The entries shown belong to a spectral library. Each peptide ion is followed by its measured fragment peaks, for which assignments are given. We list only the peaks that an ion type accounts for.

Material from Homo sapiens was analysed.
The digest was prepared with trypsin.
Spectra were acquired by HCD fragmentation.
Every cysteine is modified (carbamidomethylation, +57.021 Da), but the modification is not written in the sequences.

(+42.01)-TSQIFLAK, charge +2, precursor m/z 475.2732
1. 101.0711:22.88 = immonium Q
2. 116.0708:100.00 = a1+
3. 120.0808:46.04 = immonium F
4. 129.1027:54.10 = y1-H2O+
5. 130.0870:35.30 = y1-NH3+
6. 147.1131:80.22 = y1+
7. 200.1413:15.22 = y2-H2O+
8. 203.1033:41.36 = a2+
9. 213.0890:44.80 = b2-H2O+
10. 216.1006:16.81 = internal SQ
11. 218.1508:50.49 = y2+
12. 231.1003:20.54 = b2+
13. 261.1623:24.98 = internal IF
14. 331.2348:41.02 = y3+
15. 341.1470:21.62 = b3-H2O+
16. 359.1607:24.02 = b3+
17. 478.3033:73.34 = y4+
18. 591.3909:87.21 = y5+
19. 702.4196:54.93 = y6-NH3+
20. 719.4486:80.08 = y6+
21. 789.4564:12.56 = y7-NH3+
22. 806.4776:68.46 = y7+
How sure: 99%

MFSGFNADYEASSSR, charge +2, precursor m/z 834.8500
1. 120.0819:34.77 = immonium F
2. 136.0765:6.05 = immonium Y
3. 251.1226:100.00 = a2+
4. 279.1170:47.22 = b2+
5. 292.1310:10.02 = internal FSG
6. 366.1483:13.32 = b3+
7. 405.1598:11.60 = b4-H2O+
8. 436.2186:14.82 = y4+
9. 507.2535:35.13 = y5+
10. 636.2969:40.77 = y6+
11. 799.3649:78.52 = y7+
12. 914.3870:89.31 = y8+
13. 985.4275:72.07 = y9+
14. 1082.4524:15.30 = y10-NH3+
15. 1099.4712:93.75 = y10+
16. 1246.5496:13.16 = y11+
17. 1303.5568:17.81 = y12+
18. 1304.5651:18.03 = y12+ isotope
19. 1390.5867:92.38 = y13+
How sure: 90%